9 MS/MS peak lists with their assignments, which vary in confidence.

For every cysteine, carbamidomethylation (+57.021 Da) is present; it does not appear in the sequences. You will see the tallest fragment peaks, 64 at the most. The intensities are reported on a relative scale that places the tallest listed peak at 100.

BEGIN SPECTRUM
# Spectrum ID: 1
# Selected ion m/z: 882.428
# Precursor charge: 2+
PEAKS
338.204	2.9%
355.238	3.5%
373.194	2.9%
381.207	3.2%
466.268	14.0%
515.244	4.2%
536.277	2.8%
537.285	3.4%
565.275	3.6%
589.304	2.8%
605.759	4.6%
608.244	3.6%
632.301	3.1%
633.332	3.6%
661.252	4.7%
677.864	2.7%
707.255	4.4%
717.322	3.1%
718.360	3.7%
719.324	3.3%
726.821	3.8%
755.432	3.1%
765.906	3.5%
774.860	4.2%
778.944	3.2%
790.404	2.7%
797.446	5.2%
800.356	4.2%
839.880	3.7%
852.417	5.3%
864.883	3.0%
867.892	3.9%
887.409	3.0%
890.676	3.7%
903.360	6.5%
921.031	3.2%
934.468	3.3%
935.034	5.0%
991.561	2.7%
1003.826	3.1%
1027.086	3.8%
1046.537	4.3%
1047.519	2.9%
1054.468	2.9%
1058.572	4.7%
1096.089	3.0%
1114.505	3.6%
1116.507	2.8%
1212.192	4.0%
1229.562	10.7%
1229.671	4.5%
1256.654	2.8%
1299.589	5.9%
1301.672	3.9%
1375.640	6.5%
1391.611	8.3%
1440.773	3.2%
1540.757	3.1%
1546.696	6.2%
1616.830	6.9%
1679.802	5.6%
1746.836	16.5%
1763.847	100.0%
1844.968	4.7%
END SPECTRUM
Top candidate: not identified
Precursor neutral mass: 1762.841 Da

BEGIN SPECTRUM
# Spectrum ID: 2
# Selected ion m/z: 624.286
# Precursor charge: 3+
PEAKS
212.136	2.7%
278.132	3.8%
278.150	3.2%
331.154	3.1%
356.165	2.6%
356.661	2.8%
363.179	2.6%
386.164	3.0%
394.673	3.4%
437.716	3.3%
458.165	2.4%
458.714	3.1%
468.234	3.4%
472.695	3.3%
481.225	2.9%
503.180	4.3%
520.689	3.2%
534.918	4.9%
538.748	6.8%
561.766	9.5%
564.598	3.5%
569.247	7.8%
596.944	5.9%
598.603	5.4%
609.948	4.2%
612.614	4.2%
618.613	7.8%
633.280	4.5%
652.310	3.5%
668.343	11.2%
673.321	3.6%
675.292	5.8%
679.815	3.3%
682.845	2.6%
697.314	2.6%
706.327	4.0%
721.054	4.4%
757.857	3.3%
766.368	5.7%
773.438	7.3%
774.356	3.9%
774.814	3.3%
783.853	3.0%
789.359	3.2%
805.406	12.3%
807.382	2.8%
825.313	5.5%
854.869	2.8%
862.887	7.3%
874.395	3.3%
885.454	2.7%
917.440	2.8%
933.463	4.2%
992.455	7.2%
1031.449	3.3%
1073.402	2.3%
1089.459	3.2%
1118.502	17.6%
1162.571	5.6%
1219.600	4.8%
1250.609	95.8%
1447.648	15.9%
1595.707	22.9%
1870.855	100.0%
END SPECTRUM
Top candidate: M[+15.9949]KGETM[+15.9949]DLQHGSVFMK
Certainty: fairly high
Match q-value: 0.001 | Precursor neutral mass: 1869.836 Da
Assigned peaks: 278.150 is y2, 668.343 is y6, 805.406 is y7, 933.463 is y8, 1595.707 is y14, 825.313 is b7, 862.887 is b15(2+), 458.714 is y8-17(2+), 789.359 is y14-18(2+), 874.395 is b8-64, 618.613 is precursor-17(3+), 1870.855 is precursor

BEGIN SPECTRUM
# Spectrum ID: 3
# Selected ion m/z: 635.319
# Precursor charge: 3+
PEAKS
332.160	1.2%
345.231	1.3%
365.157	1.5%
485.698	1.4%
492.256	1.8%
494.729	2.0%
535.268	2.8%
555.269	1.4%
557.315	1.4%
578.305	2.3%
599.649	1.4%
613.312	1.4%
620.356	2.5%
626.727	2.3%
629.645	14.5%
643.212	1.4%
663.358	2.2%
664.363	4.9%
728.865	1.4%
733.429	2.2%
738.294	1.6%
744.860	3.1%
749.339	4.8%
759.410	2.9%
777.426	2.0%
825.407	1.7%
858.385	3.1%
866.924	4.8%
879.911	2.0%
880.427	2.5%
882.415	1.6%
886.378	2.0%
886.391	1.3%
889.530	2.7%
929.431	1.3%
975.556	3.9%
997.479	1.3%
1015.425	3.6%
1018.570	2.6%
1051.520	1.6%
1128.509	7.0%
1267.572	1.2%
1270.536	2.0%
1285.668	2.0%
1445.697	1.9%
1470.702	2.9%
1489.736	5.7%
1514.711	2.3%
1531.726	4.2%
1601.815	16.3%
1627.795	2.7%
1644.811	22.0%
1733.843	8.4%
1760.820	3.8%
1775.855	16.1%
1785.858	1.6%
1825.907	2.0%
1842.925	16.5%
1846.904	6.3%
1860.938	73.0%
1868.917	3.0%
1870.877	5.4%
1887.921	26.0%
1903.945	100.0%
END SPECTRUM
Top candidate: unknown
Precursor neutral mass: 1902.935 Da

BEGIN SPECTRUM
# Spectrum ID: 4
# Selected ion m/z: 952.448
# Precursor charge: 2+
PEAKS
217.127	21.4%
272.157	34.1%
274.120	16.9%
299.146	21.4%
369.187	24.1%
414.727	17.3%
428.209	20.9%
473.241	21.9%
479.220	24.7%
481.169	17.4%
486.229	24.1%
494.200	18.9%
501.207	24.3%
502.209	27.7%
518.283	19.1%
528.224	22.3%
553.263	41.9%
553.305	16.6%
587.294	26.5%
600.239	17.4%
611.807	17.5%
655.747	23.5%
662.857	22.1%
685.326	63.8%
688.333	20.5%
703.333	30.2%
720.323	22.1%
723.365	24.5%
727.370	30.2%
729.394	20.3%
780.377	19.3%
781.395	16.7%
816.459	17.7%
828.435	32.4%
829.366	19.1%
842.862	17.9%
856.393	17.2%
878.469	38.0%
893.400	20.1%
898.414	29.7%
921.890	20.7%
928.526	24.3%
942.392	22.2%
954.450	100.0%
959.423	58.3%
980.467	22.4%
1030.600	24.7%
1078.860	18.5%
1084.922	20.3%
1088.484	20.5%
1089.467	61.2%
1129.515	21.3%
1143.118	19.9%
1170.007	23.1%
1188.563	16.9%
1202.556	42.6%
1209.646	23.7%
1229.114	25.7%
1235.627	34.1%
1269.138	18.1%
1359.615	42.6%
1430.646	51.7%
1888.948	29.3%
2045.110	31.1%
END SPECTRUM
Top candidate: unassigned
Precursor neutral mass: 1902.881 Da

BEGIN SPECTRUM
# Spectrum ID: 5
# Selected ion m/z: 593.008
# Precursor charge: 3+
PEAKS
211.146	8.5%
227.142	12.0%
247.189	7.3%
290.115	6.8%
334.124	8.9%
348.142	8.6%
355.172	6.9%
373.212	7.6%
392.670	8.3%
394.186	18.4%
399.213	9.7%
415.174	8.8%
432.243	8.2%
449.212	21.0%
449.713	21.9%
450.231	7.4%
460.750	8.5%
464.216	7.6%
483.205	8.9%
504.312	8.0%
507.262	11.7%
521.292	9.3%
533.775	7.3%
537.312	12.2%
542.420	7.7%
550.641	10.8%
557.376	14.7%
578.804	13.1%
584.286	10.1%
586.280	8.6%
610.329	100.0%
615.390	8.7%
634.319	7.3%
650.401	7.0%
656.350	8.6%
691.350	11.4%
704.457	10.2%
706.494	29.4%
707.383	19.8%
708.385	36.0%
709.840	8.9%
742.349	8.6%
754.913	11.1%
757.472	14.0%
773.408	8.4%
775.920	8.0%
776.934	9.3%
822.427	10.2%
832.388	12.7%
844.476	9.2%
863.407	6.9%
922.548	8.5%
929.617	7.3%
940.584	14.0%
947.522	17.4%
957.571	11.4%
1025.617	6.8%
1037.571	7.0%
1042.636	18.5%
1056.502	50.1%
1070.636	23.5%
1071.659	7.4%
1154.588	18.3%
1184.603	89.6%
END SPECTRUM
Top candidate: LAGLLRTFM[+15.9949]RSRPSR
Certainty: very low
Next best: WKGPYLVLLTTSTAVK (very low)
Precursor neutral mass: 1776.002 Da
Assigned peaks (top candidate): none made

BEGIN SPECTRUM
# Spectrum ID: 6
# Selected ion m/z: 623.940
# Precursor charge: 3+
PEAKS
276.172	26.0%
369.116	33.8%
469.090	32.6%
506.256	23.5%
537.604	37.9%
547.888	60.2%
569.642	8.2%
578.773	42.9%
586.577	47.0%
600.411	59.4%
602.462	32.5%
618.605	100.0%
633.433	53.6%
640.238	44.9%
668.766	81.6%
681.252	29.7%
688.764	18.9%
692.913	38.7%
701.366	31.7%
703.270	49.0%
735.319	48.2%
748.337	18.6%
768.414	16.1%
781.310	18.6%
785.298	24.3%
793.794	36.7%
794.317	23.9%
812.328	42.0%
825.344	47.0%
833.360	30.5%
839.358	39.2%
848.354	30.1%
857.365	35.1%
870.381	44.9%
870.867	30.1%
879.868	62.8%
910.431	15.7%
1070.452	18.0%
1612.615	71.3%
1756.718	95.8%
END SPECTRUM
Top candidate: none found
Precursor neutral mass: 1868.798 Da

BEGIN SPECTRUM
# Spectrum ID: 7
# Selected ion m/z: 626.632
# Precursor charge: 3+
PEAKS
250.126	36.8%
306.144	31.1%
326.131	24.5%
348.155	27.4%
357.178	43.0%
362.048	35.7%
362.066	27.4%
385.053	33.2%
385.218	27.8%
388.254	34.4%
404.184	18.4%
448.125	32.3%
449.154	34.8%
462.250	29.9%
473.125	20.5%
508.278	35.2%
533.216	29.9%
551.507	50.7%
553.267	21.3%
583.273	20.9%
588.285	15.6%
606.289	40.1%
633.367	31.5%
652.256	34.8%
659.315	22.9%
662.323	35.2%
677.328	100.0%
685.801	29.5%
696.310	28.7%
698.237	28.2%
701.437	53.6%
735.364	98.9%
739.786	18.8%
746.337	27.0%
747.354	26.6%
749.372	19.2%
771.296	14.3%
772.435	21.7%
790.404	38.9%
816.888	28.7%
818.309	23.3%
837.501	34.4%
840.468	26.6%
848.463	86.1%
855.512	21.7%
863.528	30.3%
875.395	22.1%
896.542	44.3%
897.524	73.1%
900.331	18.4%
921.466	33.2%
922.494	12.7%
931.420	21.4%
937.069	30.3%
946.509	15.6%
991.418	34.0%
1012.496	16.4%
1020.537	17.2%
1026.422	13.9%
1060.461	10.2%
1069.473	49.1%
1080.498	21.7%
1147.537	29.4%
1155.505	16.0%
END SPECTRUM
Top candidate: unidentified
Precursor neutral mass: 1876.874 Da

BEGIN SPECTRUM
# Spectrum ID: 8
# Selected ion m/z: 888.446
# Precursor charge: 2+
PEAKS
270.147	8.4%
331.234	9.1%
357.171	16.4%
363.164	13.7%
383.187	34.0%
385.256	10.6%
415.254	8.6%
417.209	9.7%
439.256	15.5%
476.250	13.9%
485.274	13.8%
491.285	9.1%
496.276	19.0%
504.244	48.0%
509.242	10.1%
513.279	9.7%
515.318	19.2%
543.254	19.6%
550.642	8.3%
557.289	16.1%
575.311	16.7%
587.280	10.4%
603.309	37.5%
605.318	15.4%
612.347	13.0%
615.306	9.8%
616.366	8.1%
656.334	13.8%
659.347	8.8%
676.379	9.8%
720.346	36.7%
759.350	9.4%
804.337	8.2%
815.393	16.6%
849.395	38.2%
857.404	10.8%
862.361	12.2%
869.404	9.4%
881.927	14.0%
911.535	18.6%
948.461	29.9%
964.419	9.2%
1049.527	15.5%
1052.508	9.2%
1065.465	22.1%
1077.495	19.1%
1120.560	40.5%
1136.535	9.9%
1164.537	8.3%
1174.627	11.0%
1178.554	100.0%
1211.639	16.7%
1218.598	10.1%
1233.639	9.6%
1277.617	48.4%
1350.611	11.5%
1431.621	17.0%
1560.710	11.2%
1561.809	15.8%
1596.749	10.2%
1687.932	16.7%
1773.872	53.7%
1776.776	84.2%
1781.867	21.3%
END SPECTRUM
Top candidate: VVGGIWVTYEYGNYR
Certainty: medium
Precursor neutral mass: 1774.877 Da
Assigned peaks: 509.242 is y4, 964.419 is y7, 1065.465 is y8, 1164.537 is y9, 1350.611 is y10, 612.347 is b6, 1560.710 is y13-17

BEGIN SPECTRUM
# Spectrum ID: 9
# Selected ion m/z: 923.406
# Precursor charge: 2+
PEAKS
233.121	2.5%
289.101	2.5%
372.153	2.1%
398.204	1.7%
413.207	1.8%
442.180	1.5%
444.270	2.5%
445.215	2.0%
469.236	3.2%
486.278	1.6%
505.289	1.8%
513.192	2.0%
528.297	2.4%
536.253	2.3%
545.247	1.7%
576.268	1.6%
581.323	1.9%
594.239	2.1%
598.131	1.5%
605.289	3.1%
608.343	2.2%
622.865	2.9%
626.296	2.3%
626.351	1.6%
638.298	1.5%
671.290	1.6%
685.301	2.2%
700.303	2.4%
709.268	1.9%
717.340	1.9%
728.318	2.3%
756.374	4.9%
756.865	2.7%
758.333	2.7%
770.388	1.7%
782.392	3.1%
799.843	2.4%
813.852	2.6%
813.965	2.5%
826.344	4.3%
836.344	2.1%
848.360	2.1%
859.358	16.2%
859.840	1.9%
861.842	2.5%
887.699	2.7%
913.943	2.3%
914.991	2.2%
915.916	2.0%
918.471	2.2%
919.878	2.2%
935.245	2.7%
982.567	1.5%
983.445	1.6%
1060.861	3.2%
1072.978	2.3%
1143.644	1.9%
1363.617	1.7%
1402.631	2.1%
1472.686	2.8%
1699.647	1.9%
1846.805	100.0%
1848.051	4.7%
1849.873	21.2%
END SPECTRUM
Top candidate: unidentified
Precursor neutral mass: 1844.797 Da

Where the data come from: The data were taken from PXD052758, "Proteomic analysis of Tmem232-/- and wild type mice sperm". Organism: Mus musculus. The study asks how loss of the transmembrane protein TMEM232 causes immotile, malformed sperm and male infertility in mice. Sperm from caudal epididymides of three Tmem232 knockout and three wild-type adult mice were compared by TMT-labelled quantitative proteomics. Protease: trypsin. Acquisition instrument: timsTOF Pro. Processing: isotope clusters collapsed and converted to charge 1; other peaks left as measured.